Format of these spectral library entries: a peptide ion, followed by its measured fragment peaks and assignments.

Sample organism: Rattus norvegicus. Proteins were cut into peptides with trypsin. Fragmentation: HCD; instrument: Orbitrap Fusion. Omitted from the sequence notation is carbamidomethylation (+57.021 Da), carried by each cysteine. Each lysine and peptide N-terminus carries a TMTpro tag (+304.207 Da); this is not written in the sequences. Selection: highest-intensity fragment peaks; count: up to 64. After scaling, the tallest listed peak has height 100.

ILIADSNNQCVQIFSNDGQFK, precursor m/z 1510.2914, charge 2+
138.055 4
173.499 41
173.503 4
179.170 4
204.087 3
230.170 14
232.177 3
233.180 12
233.553 3
237.535 3
240.135 3
248.194 4
305.214 40 intact tag
311.172 3
388.288 8
390.304 38 a1
406.262 6
408.223 3
409.208 6
417.314 3
418.299 100 b1
451.320 43 y1
479.260 3
503.387 7 a2
519.346 5
531.382 88 b2
551.294 4
581.914 3
584.955 3
598.388 30 y2
616.471 4 a3
634.373 7
635.375 9
644.466 40 b3
687.370 5
687.510 4 a4
688.374 11
709.419 4 y3-NH3
715.504 15 b4
717.370 3
725.826 3
726.447 5 y3
735.417 3
736.423 6
783.468 40 y4
794.457 3
804.443 4
822.452 5
823.456 11
830.530 29 b5
898.494 12 y5
917.562 3 b6
925.976 3
959.874 3
1012.536 7 y6
1031.603 6 b7
1099.568 13 y7
1110.531 3
1145.650 5 b8
1246.637 16 y8
1273.703 4 b9
1342.720 3
1359.721 9 y9
1488.778 5
Probability correct: 99%

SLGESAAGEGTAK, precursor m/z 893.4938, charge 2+
173.500 36
175.119 8
179.170 8
230.170 85
232.177 17
233.180 27
305.215 60 intact tag
364.252 15 a1
388.288 19
390.304 9
392.247 84 b1
406.261 9
418.299 32
420.242 15
451.320 100 y1
477.335 14 a2
487.320 13 b2-H2O
505.331 46 b2
522.357 53 y2
562.352 30 b3
606.378 11 y3-NH3
623.404 18 y3
663.400 21 y4-NH3
677.414 11
679.430 9
680.426 67 y4
689.413 8
691.394 58 b4
707.426 26
712.372 8
744.371 8
750.433 10 a5
778.426 51 b5
779.458 8
809.468 13 y5
821.468 8 a6
825.923 8
829.461 8
830.434 9
831.452 10 b6-H2O
849.463 44 b6
852.443 8
861.442 30
861.489 20
866.491 48 y6
884.490 15 parent-H2O++
920.500 41 b7
937.526 35 y7
977.521 15 b8
1008.562 15 y8
1078.571 12 y9-NH3
1095.595 23 y9
1106.564 30 b9
1163.584 8 b10
1246.622 8 b11-H2O
1264.636 14 b11
1281.661 19 y11
1335.669 10 b12
1394.743 12 y12
1556.818 10
1624.848 11
1625.846 23
1628.858 26
1629.863 35
Probability correct: 99%

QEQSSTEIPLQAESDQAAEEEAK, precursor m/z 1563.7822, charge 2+
138.055 4
173.499 27
179.169 4
183.149 3 internal IP-CO
211.144 3 internal IP
230.170 20
232.177 4
233.180 11
305.214 28 intact tag
339.202 9 internal PLQ
388.288 5
396.686 3
405.278 11 a1
410.239 5 internal PLQA
433.273 57 b1
451.302 3
451.320 55 y1
522.357 35 y2
534.321 6 a2
539.282 6 internal PLQAE
562.315 36 b2
579.341 5
602.240 3
651.399 21 y3
662.379 12 a3
690.374 34 b3
742.345 3
749.411 8 a4
759.395 4 b4-H2O
762.432 7 y4-H2O
777.405 24 b4
780.441 28 y4
802.227 3
836.444 4 a5
846.426 8 b5-H2O
864.438 13 b5
891.475 5 y5-H2O
909.484 16 y5
938.494 5
947.476 9 b6-H2O
965.485 14 b6
980.520 24 y6
1050.501 8
1051.557 9 y7
1066.531 12 a7
1076.516 17 b7-H2O
1093.533 4
1094.527 100 b7
1161.606 4 y8-H2O
1162.595 3 y8-NH3
1164.591 3
1179.616 16 y8
1189.604 4 b8-H2O
1190.600 5 b8-H2O iso1
1191.586 4
1207.611 50 b8
1208.687 4
1294.644 5 y9
1381.675 5 y10
1417.756 3 b10
1581.751 3 y12
1601.665 3
1760.802 3
1919.950 8 y15
Probability correct: 99%

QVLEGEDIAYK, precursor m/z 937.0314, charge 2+
120.081 5
156.077 16
173.056 8
173.500 24
175.119 7
179.169 5
199.071 5
230.170 37
232.177 8
233.180 22
248.194 7
257.124 9
302.098 5 internal GED
305.214 38 intact tag
322.240 5
363.096 6
370.209 5
371.120 4
388.288 11
390.303 5
405.278 29 a1
418.298 13
432.269 4
433.273 100 b1
434.257 5
451.302 4
451.320 86 y1
504.346 25 a2
519.346 6
532.341 67 b2
533.325 5
547.341 13
614.383 49 y2
617.430 6 a3
645.425 44 b3
685.420 43 y3
702.358 5
702.411 7
746.473 6 a4
774.468 28 b4
775.500 14
798.504 25 y4
805.473 8
813.387 4
831.489 10 b5
913.531 14 y5
928.027 5 parent-H2O++
960.532 13 b6
1075.558 57 b7
1099.594 21 y7
1160.650 5 a8
1188.643 22 b8
1210.626 5 y8-H2O
1228.636 9 y8
1259.679 20 b9
1341.723 14 y9
1394.751 4 a10
1422.740 8 b10
1440.792 8 y10
1711.924 5
1712.921 10
1715.931 10
1717.938 11
1718.941 14
Probability correct: 99%

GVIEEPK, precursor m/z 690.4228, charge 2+
173.150 3
173.501 3
175.119 2
176.160 2
179.170 3
230.170 26
232.177 5
233.180 11
235.119 2
248.194 2
294.693 6
305.214 17 intact tag
319.210 3
334.241 2 a1
343.219 4
349.219 2
355.198 2
362.236 27 b1
370.210 2
376.230 2
376.252 4
387.237 4
388.235 3
388.288 7
390.247 2
391.250 2
393.256 3
394.254 4
433.309 18 a2
451.320 18 y1
461.304 44 b2
486.748 4
489.336 4
530.273 2
543.770 5
546.394 4 a3
547.371 3
548.373 100 y2
560.373 8
574.388 28 b3
586.816 2
588.379 3
600.813 2
659.405 12 y3-H2O
675.436 4 a4
677.415 11 y3
685.432 3
703.431 31 b4
788.448 4 y4-H2O
804.479 7 a5
806.458 12 y4
832.474 44 b5
919.542 8 y5
929.527 2 b6
1018.610 2 y6
1075.631 3
1150.675 3
1201.689 2
1206.709 2
1218.703 10
1219.703 15
1222.714 10
1223.717 12
1224.721 18
Probability correct: 99%